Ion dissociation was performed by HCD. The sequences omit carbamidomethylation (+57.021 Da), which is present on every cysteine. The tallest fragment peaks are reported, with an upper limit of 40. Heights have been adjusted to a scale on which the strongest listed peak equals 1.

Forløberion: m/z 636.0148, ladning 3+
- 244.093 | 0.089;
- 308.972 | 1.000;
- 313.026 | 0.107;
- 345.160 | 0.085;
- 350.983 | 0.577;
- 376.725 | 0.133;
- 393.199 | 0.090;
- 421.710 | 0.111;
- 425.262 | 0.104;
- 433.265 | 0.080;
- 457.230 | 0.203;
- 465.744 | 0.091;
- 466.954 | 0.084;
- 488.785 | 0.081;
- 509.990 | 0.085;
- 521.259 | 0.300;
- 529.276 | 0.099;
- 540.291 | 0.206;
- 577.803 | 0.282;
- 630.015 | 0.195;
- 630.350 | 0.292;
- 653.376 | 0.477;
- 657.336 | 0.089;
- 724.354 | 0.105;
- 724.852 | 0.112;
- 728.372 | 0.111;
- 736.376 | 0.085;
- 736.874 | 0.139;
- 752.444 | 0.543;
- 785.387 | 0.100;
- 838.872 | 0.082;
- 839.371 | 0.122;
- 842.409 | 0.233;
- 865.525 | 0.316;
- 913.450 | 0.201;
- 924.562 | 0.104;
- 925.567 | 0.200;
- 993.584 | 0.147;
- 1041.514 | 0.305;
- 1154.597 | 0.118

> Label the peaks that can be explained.
425.262 y3 +HLR, 540.291 y4 +D, 653.376 y5 +I, 752.444 y6 +V, 376.725 y6++, 865.525 y7 +I, 433.265 y7++, 993.584 y8 +Q, 529.276 b5, 657.336 b6 +Q, 728.372 b7 +A, 785.387 b8 +G, 393.199 b8++, 842.409 b9 +G, 421.710 b9++, 913.450 b10 +A, 457.230 b10++, 1041.514 b11 +Q, 521.259 b11++, 1154.597 b12 +I, 577.803 b12++, 488.785 y8-NH3++, 630.015 parent-H2O+++, 244.093 DQ internal, 630.350 parent-H2O+++ isotope

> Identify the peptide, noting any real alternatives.
RSAVDQAGGAQIVIDHLR, very high

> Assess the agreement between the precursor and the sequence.
The calculated m/z equals 636.0133; accordingly, the error equals +2.4 ppm.

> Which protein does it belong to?
Rap1 GTPase-GDP dissociation stimulator 1 (RAP1GDS1, P52306), residues 124 to 141.

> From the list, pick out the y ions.
y3, y4, y5, y6, y7 and y8.